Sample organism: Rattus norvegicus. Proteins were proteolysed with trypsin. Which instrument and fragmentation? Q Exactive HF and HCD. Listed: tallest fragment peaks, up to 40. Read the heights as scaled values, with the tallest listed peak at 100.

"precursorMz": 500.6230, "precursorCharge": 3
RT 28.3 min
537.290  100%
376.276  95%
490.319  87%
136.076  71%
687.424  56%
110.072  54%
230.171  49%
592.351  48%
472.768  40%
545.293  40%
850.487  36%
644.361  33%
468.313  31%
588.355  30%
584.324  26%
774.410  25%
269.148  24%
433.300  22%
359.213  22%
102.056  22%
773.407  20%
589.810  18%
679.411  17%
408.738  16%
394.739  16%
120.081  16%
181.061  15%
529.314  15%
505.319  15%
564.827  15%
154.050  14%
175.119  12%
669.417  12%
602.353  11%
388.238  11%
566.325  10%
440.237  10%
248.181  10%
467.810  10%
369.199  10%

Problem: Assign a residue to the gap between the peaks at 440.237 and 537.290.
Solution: The peaks are 97.053 apart, matching proline (P) with residue mass 97.053.

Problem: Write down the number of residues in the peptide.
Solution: A total of 12 residues.

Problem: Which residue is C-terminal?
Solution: That is arginine (R).

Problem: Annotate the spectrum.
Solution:
mz,ion
110.072,immonium H
136.076,immonium Y
175.119,y1
230.171,whole tag
269.148,y5^2
369.199,y3
440.237,y4
537.290,y5
588.355,b4
669.417,b5-18
687.424,b5
850.487,b6

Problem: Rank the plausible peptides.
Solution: [+229.1629]-VTASVYIPAHGR
Match probability: 99%